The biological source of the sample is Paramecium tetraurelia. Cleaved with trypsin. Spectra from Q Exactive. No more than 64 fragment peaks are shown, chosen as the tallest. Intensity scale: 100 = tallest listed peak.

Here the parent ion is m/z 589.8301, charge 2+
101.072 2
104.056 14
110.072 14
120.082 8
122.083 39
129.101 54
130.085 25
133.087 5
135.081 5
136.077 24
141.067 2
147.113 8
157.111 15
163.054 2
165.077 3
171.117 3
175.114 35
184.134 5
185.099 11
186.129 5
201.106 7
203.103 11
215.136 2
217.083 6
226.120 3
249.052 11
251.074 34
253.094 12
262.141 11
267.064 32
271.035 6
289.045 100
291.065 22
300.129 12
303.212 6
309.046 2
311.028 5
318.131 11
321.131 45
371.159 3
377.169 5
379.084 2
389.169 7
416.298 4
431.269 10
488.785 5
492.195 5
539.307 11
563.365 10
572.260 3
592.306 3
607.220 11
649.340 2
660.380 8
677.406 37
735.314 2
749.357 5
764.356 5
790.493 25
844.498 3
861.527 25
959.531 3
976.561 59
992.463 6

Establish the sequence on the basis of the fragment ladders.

The 2+ precursor ion, m/z 589.8301, has neutral mass 1177.646 Da.

y ions in order from the C-terminus, measured from water plus a proton (19.018):
y2 303.212: +284.194 = a gap consistent with K + R
y3 416.298: +113.086 = L/I
y4 563.365: +147.067 = F
y5 677.406: +114.041 = N
y6 790.493: +113.087 = L/I
y7 861.527: +71.034 = A
y8 976.561: +115.034 = D
Final y -> MH+: 202.09 = a gap consistent with A + M, or C + V, or T + T

Start at 1.007 (a proton) and follow the b series from the N-terminus:
b2 203.103: +202.096 = a gap consistent with A + M, or C + V, or T + T
b3 318.131: +115.028 = D
b4 389.169: +71.038 = A

Combined: <202.096>DALNFL<284.194>. These steps give only the mass of each gap. Any L could be I.

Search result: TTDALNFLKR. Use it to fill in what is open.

TT weighs 202.095, for the gap of 202.096.
KR weighs 284.196, for the gap of 284.194.
The peptide's calculated mass is 1177.646 Da.

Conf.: 99%
Annotation:
- Imm-F, 120.08
- b2, 203.10
- y2, 303.21
- b3, 318.13
- b4-H2O, 371.16
- b4, 389.17
- y3, 416.30
- y7++, 431.27
- y8++, 488.79
- y9++, 539.31
- y4, 563.37
- y5-NH3, 660.38
- y5, 677.41
- y6, 790.49
- y7-NH3, 844.50
- y7, 861.53
- y8-NH3, 959.53
- y8, 976.56